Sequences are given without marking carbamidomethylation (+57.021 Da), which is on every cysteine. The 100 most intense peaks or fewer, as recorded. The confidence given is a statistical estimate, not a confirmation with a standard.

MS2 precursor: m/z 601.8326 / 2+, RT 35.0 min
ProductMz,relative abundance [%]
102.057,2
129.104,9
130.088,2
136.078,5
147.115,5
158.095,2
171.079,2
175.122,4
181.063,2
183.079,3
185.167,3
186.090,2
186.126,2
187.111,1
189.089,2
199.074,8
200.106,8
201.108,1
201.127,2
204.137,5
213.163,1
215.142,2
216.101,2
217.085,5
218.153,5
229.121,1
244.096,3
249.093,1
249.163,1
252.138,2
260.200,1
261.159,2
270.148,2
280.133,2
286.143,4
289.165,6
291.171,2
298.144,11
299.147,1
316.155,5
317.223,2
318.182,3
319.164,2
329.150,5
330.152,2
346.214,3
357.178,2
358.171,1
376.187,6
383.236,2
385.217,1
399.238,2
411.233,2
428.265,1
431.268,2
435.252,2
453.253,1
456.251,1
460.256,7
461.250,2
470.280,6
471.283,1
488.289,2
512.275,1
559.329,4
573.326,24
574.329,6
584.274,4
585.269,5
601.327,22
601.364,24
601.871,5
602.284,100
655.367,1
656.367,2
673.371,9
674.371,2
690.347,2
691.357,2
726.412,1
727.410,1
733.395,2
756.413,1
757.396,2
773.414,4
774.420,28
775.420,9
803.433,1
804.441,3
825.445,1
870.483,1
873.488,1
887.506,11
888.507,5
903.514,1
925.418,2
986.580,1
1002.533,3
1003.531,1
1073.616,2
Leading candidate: ESVLTNVNGAAK
How sure: 0.99
PTMs: none
Molecular formula: C50H87N15O19
Explained intensity: 33%
Bonds covered: 10 of 11
Measured neutral mass: 1201.651 Da
Order not shown by the fragments: G9-A10
Fragment ions: 102.057 a1, 129.104 y1-H2O, 130.088 y1-NH3, 147.115 y1, 189.089 a2, 199.074 b2-H2O, 200.106 internal GAA, 201.108 internal GAA M+1, 201.127 y2-NH3, 217.085 b2, 218.153 y2, 298.144 b3-H2O, 299.147 b3-H2O M+1, 316.155 b3, 346.214 y4, 411.233 b4-H2O, 435.252 y9-H2O²⁺, 460.256 y5, 512.275 b5-H2O, 559.329 y6, 673.371 y7, 674.371 y7 M+1, 756.413 y8-H2O, 757.396 y8-NH3, 774.420 y8, 775.420 y8 M+1, 870.483 y9-NH3, 887.506 y9, 888.507 y9 M+1, 986.580 y10, 1073.616 y11

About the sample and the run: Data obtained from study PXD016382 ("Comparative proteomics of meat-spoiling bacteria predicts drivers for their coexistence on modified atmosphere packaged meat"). Sample conditions: material: bacterial cells; medium: meat simulation medium; time: exponential growth phase. Digested with trypsin. Fragmentation: HCD; instrument: Q Exactive HF-X.